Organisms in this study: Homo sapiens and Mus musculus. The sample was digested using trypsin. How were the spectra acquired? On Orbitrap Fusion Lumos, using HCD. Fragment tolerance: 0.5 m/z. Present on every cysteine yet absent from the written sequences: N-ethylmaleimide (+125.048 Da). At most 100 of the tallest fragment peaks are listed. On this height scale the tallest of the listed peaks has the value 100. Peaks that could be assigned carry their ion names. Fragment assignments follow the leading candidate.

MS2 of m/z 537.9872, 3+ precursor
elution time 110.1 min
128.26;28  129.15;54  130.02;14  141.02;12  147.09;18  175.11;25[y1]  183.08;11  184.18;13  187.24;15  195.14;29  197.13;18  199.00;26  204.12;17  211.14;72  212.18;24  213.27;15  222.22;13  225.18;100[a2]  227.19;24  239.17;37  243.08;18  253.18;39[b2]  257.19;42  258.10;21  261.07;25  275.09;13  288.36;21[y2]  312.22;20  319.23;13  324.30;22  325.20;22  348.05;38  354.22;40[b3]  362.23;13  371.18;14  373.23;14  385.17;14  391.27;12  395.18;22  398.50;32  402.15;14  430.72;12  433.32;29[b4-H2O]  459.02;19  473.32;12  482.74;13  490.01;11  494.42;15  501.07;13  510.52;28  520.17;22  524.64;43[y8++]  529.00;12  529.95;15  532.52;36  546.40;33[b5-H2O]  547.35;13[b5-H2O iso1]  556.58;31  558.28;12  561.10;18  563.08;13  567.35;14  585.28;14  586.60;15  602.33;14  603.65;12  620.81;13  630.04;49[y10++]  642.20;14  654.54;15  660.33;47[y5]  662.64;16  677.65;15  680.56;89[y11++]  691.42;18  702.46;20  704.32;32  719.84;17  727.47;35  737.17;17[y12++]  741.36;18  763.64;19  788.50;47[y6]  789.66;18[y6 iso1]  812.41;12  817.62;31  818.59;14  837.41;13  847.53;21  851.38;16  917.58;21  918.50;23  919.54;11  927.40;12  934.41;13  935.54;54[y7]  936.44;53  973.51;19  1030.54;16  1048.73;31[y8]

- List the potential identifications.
  [Delta:H(2)C(2)]-ILTPIIFKEENLR
Posterior probability: 0.85